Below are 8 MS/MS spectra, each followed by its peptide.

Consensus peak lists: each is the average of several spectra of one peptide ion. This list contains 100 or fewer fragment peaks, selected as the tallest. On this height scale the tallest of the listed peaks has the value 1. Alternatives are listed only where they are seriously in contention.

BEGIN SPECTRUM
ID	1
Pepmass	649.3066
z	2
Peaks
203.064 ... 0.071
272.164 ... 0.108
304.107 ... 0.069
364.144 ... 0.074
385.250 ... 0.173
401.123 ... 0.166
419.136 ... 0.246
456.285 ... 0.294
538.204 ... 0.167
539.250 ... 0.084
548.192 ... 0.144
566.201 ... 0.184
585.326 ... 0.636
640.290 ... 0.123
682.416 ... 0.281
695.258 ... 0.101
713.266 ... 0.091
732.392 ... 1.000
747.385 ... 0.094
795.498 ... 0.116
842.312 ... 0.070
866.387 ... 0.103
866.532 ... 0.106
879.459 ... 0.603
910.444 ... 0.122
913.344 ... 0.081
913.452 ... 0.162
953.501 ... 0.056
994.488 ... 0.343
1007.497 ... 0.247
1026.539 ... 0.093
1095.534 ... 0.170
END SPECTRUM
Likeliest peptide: SDTDFFEALPR 99%
Calculated monoisotopic mass: 1296.5986 Da
Interpreted peaks: 203.06 (b2+) | 272.16 (y2+) | 304.11 (b3+) | 364.14 (TDF internal) | 385.25 (y3+) | 401.12 (b4-H2O+) | 419.14 (b4+) | 456.29 (y4+) | 538.20 (a5+) | 548.19 (b5-H2O+) | 566.20 (b5+) | 585.33 (y5+) | 640.29 (precursor-H2O++) | 695.26 (b6-H2O+) | 713.27 (b6+) | 732.39 (y6+) | 842.31 (b7+) | 879.46 (y7+) | 913.34 (b8+) | 994.49 (y8+) | 1095.53 (y9+)

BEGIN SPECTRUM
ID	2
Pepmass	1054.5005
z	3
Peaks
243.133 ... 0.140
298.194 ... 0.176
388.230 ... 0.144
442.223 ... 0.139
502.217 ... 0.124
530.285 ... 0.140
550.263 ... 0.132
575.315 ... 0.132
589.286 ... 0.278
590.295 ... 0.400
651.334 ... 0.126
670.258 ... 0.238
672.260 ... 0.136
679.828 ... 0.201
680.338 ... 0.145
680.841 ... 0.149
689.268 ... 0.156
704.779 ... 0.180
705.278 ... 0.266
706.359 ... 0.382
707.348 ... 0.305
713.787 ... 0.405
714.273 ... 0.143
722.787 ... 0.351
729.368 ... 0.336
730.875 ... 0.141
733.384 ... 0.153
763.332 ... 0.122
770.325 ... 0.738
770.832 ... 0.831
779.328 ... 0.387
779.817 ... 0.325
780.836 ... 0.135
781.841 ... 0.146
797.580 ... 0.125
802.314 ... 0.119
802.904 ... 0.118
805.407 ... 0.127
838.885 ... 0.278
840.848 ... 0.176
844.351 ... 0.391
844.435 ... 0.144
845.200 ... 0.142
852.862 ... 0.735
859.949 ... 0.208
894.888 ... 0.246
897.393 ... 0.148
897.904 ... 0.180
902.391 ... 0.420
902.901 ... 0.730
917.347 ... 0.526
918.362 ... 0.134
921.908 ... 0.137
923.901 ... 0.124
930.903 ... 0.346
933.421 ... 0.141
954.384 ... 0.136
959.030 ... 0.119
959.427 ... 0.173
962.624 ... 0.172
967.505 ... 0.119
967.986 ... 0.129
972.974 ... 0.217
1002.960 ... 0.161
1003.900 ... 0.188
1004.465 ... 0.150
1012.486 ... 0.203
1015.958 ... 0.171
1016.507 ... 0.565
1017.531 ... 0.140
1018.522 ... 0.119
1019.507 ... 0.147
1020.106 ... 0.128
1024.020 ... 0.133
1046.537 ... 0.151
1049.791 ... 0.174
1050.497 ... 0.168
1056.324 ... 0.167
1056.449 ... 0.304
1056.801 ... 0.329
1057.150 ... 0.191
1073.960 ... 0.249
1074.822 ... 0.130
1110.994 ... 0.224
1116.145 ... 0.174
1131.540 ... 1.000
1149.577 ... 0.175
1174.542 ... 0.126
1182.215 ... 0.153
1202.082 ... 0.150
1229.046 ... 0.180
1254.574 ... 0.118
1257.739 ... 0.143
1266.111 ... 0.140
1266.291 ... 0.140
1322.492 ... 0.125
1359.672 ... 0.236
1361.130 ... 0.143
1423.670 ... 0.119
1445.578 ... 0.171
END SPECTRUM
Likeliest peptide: SQGAQSENDPNNTTIFVGGLDPNVTEDTLK 90%
Calculated monoisotopic mass: 3160.4796 Da
Interpreted peaks: 651.33 (y12++) | 670.26 (b7-H2O+) | 679.83 (y13++) | 680.34 (y13++ isotope) | 680.84 (y13++ 2nd isotope) | 706.36 (y6+) | 729.37 (y14++) | 802.31 (b8+) | 802.90 (y15++) | 805.41 (y7+) | 917.35 (b9+) | 918.36 (b9+ isotope) | 1016.51 (y9+) | 1017.53 (y19++) | 1131.54 (y10+) | 1229.05 (y23-NH3++)

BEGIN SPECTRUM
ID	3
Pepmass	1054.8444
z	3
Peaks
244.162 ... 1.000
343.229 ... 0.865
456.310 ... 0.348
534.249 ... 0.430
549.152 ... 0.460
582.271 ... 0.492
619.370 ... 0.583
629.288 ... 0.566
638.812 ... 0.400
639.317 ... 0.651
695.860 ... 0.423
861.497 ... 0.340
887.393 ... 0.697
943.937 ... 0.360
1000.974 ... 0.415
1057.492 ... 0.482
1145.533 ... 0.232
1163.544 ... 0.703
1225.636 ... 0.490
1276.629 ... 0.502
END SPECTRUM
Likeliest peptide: TLSYSPTENAVLIC[+57.0215]SDADGGSYELYIVPK 90%
Calculated monoisotopic mass: 3161.5115 Da
Interpreted peaks: 244.16 (y2+) | 343.23 (y3+) | 456.31 (y4+) | 534.25 (b5-H2O+) | 619.37 (y5+) | 861.50 (y7+) | 887.39 (y16++) | 943.94 (y17++) | 1145.53 (b11-H2O+) | 1163.54 (b11+) | 1225.64 (y11+) | 1276.63 (b12+)

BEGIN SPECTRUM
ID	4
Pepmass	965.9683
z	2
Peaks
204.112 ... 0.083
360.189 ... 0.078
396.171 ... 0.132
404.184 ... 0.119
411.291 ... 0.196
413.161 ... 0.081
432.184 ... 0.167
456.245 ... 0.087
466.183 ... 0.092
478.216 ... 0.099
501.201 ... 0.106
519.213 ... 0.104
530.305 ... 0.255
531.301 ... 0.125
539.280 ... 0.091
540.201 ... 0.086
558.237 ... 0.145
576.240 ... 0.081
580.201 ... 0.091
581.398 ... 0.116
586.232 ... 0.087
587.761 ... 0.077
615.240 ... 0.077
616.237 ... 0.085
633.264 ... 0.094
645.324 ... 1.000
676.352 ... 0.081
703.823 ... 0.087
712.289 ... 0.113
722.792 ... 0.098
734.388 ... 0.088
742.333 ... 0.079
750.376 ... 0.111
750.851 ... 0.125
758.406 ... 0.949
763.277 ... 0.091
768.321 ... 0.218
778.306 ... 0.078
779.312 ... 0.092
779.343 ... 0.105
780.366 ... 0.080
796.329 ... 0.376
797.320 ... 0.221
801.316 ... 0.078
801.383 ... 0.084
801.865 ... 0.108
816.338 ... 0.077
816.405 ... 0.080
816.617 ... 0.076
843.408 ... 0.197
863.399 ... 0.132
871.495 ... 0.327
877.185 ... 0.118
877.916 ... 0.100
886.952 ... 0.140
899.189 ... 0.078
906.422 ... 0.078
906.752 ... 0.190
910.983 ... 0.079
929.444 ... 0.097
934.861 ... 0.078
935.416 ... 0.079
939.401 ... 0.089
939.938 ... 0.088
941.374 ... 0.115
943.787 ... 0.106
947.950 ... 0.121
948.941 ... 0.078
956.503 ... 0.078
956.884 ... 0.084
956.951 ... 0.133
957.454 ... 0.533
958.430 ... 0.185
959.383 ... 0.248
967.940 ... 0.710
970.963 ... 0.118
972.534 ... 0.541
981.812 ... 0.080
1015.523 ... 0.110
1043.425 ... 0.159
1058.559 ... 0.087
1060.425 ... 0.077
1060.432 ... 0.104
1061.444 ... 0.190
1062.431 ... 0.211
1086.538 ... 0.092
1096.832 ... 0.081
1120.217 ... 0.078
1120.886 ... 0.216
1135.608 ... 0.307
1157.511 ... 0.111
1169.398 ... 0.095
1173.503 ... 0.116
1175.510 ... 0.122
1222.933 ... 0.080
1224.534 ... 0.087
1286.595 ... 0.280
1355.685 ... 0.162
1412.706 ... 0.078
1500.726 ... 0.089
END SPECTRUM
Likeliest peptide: TGSWSGGYYTILN[+0.9840]GINAR 99%
Calculated monoisotopic mass: 1929.9221 Da
Interpreted peaks: 360.19 (y3+) | 404.18 (a4+) | 432.18 (b4+) | 456.25 (y4-NH3+) | 501.20 (b5-H2O+) | 519.21 (b5+) | 530.31 (y5+) | 531.30 (y5+ isotope) | 558.24 (b6-H2O+) | 576.24 (b6+) | 615.24 (b7-H2O+) | 633.26 (b7+) | 645.32 (y6+) | 750.38 (y14++) | 758.41 (y7+) | 768.32 (a8+) | 778.31 (b8-H2O+) | 796.33 (b8+) | 797.32 (b8+ isotope) | 843.41 (y15++) | 871.50 (y8+) | 877.92 (y16-H2O++) | 886.95 (y16++) | 906.42 (y17-H2O++) | 941.37 (b9-H2O+) | 956.95 (precursor-H2O++) | 957.45 (precursor-NH3++) | 959.38 (b9+) | 972.53 (y9+) | 1060.43 (b10+) | 1135.61 (y10+) | 1173.50 (b11+) | 1286.60 (b12+) | 1355.69 (y12+) | 1412.71 (y13+)

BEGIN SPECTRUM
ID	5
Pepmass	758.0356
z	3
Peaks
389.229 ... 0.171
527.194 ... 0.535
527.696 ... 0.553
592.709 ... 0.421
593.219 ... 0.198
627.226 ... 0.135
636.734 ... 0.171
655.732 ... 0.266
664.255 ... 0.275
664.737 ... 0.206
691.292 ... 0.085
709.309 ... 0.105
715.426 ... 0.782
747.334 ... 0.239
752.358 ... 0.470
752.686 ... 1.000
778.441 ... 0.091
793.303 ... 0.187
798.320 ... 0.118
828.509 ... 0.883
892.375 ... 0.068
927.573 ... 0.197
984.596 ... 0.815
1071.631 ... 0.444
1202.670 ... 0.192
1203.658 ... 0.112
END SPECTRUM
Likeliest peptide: QFHMHEMEMSGVLNLVLEK 90%
Calculated monoisotopic mass: 2271.0850 Da
Interpreted peaks: 389.23 (y3+) | 527.19 (b4-NH3+) | 592.71 (b9-NH3++) | 593.22 (b9-NH3++ isotope) | 664.26 (b5-NH3+) | 664.74 (b11-NH3++) | 715.43 (y6+) | 752.36 (precursor-NH3+++) | 752.69 (precursor-NH3+++ isotope) | 793.30 (b6-NH3+) | 828.51 (y7+) | 927.57 (y8+) | 984.60 (y9+) | 1071.63 (y10+) | 1202.67 (y11+) | 1203.66 (y11+ isotope)

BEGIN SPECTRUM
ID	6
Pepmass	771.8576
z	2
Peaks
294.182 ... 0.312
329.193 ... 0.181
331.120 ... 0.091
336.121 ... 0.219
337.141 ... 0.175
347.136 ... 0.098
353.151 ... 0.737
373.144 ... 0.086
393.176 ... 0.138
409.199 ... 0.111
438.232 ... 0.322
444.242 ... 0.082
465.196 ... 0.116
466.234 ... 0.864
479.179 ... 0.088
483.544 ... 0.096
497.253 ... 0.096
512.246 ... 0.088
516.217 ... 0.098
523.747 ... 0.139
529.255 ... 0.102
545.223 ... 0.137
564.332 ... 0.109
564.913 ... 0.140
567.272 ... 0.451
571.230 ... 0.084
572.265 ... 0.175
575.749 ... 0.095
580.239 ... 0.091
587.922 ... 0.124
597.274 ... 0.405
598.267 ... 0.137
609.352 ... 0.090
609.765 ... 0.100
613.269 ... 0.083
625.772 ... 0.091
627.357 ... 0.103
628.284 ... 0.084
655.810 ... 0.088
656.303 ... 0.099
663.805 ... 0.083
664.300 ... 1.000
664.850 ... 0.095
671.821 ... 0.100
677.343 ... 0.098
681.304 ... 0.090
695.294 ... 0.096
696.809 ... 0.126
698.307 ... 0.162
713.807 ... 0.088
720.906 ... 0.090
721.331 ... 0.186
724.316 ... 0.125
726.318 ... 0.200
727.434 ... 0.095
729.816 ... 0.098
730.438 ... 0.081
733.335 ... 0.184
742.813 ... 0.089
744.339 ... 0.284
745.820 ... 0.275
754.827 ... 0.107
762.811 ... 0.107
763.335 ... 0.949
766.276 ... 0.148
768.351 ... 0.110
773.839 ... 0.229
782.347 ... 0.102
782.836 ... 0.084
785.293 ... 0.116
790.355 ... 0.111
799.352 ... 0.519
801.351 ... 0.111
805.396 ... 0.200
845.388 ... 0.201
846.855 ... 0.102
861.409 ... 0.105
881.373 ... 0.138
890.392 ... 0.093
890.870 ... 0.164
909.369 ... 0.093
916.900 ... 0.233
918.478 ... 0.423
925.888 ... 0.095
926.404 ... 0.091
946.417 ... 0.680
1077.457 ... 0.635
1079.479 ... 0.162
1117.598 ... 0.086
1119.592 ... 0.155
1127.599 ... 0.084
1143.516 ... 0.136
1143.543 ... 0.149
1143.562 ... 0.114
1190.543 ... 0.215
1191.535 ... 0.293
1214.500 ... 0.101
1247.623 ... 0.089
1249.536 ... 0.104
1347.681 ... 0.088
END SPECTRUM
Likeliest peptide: TNHIMFTMGTDFK 99%
Calculated monoisotopic mass: 1541.7007 Da
Interpreted peaks: 294.18 (y2+) | 336.12 (b3-NH3+) | 353.15 (b3+) | 409.20 (y3+) | 465.20 (y8-NH3++) | 466.23 (b4+) | 529.26 (HIMF internal) | 567.27 (y5+) | 580.24 (b5-NH3+) | 597.27 (b5+) | 664.30 (y11++) | 698.31 (y6+) | 721.33 (y12++) | 726.32 (b6-H2O+) | 744.34 (b6+) | 763.34 (precursor-NH3++) | 799.35 (y7+) | 845.39 (b7+) | 946.42 (y8+) | 1077.46 (y9+) | 1190.54 (y10+) | 1191.54 (y10+ isotope) | 1249.54 (b11+)

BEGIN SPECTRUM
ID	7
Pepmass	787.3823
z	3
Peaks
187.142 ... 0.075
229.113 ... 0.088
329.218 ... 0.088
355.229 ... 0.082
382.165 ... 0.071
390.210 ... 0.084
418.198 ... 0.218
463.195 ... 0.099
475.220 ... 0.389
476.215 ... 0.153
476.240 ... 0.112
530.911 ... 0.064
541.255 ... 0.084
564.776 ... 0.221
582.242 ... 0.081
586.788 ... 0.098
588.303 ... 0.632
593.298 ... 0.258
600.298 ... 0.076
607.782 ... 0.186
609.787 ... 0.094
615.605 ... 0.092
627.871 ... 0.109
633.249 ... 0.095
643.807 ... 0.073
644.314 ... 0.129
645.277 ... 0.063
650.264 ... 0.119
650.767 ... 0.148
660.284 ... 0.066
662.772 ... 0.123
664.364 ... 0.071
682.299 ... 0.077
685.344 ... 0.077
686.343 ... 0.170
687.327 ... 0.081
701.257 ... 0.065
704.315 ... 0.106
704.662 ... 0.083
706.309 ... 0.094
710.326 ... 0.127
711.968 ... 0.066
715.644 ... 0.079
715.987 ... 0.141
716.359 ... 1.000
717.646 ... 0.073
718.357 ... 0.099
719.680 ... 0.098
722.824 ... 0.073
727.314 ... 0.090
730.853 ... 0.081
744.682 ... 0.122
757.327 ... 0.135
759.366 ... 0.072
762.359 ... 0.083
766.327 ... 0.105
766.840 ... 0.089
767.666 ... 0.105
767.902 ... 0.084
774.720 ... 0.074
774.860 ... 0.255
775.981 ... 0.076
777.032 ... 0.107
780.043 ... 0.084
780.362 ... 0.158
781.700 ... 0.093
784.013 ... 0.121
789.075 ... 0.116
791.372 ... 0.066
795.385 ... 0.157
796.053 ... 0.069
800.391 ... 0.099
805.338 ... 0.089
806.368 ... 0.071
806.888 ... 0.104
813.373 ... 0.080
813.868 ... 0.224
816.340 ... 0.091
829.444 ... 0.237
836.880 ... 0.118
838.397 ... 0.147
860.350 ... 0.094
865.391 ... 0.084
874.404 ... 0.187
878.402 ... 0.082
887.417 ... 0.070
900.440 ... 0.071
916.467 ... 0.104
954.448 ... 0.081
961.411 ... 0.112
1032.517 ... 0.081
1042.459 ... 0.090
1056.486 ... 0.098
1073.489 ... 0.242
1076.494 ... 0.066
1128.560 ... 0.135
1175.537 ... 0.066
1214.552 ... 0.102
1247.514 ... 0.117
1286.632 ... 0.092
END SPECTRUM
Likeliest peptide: TLPSSQAQSSSTGPDSIQIGGDAR 99%
Calculated monoisotopic mass: 2359.1252 Da
Interpreted peaks: 187.14 (a2+) | 229.11 (y5-H2O++) | 355.23 (IQI internal) | 418.20 (y4+) | 475.22 (y5+) | 476.22 (y5+ isotope) | 541.26 (PDSIQ internal) | 564.78 (y11++) | 588.30 (y6+) | 593.30 (y12++) | 643.81 (y13++) | 685.34 (b7+) | 687.33 (y14++) | 715.99 (y22+++) | 716.36 (y7+) | 730.85 (y15++) | 781.70 (precursor-NH3+++) | 795.39 (b8-H2O+) | 829.44 (y8+) | 838.40 (y17++) | 865.39 (y18-NH3++) | 900.44 (b9+) | 916.47 (y9+) | 1056.49 (b11-H2O+) | 1073.49 (y22++) | 1128.56 (y11+) | 1175.54 (b12+) | 1214.55 (b13-H2O+) | 1286.63 (y13+)

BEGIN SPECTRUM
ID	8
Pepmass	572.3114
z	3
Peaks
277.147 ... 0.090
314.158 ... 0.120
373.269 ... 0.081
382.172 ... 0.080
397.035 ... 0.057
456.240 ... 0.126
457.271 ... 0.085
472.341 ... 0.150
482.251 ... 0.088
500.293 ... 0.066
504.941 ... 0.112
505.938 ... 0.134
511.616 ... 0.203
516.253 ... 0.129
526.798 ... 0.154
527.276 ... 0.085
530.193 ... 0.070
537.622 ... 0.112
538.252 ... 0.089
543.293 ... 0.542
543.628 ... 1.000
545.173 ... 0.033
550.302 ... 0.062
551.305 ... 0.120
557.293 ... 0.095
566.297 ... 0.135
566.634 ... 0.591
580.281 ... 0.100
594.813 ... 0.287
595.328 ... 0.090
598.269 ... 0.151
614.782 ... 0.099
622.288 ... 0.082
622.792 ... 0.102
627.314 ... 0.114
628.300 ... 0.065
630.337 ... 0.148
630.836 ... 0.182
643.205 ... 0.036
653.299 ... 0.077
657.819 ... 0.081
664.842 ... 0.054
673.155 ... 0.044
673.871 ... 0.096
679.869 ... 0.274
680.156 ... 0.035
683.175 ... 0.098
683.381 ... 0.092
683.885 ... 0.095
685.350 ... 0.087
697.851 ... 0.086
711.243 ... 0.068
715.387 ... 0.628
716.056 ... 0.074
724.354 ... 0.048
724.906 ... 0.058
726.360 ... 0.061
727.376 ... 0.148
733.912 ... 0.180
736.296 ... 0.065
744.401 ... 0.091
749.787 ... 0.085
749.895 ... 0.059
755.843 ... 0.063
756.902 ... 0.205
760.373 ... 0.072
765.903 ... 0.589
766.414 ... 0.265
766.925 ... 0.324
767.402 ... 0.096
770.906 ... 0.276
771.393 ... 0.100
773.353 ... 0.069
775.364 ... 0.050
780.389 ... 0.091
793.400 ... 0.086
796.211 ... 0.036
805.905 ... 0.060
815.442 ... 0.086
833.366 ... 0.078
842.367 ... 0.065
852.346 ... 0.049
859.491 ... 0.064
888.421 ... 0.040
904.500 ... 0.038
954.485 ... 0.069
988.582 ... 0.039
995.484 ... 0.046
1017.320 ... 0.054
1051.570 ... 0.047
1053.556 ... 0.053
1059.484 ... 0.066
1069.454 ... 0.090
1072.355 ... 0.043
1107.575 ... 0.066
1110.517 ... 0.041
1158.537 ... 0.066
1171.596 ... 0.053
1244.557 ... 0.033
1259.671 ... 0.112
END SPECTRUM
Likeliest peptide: SPTAVAHFM[+15.9949]GLDVLIK 99%
Calculated monoisotopic mass: 1713.9124 Da
Interpreted peaks: 373.27 (y3+) | 456.24 (b5+) | 472.34 (y4+) | 527.28 (b6+) | 543.29 (y15+++) | 543.63 (y15+++ isotope) | 566.30 (precursor-H2O+++) | 566.63 (precursor-NH3+++) | 594.81 (y10++) | 622.29 (b12++) | 622.79 (b12++ isotope) | 630.34 (y11++) | 630.84 (y11++ isotope) | 679.87 (y12++) | 683.38 (y13-CH4SO++) | 683.89 (y13-CH4SO++ isotope) | 715.39 (y13++) | 733.91 (y14-CH4SO++) | 756.90 (y14-H2O++) | 765.90 (y14++) | 766.41 (y14++ isotope) | 766.93 (y14++ 2nd isotope) | 793.40 (b8-H2O+) | 805.91 (y15-NH3++) | 904.50 (y8+) | 1051.57 (y9+) | 1110.52 (b11-H2O+) | 1171.60 (y10-NH3+) | 1259.67 (y11+)

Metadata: The sample material stems from Zea mays. Spectra were acquired by CID fragmentation.